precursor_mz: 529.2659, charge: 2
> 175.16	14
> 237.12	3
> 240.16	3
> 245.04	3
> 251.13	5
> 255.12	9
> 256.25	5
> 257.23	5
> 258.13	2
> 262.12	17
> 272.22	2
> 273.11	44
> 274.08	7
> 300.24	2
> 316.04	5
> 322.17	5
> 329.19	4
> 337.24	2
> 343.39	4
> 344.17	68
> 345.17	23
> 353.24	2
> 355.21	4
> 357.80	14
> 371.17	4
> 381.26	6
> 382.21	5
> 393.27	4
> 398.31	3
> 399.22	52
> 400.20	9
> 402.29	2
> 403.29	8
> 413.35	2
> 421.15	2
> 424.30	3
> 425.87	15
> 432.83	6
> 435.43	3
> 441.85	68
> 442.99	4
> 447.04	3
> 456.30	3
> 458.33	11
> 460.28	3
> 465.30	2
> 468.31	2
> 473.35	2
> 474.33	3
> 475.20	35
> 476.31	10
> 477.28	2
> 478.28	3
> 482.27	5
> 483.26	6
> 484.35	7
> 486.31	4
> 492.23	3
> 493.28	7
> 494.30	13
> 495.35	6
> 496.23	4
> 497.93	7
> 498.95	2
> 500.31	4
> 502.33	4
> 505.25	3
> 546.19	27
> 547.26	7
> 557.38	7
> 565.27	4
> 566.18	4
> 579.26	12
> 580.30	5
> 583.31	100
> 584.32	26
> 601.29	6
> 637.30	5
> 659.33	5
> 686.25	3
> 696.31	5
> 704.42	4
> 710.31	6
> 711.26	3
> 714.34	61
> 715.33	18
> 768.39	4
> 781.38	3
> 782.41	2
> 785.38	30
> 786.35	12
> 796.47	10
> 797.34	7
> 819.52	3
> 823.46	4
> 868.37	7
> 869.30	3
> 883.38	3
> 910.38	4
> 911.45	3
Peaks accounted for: y1 175.16; b2-H2O 255.12; y2 262.12; b2 273.11; b3 344.17; y6 2+ 357.80; y3 399.22; y3 isotope 400.20; y8 2+ 441.85; b4 475.20; b4 isotope 476.31; y4-H2O 494.30; b5 546.19; b5 isotope 547.26; y5-H2O 565.27; y5 583.31; y5 isotope 584.32; b6 659.33; y6-H2O 696.31; y6 714.34; y6 isotope 715.33; y7 785.38; y7 isotope 786.35; b7 796.47; b8 883.38
Top candidate: (fo)-FPAMAIHSR - 90%
Chemical formula: C47H72N14O12S | Precursor mass error: -0.2 ppm | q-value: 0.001 | Source protein: RNA helicase (TCDM_04204, V5B1V6) | Location: 308-316 | Neutral mass: 1056.517 Da

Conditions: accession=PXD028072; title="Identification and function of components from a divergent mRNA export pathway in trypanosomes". Organism(s): Trypanosoma cruzi Dm28c. Sample details: strain: Dm28c; treatment: pull-down bait TcSub2. Proteolytic enzyme: trypsin. Mass spectrometer used: LTQ Orbitrap XL ETD. Fragment tolerance: 0.5 m/z.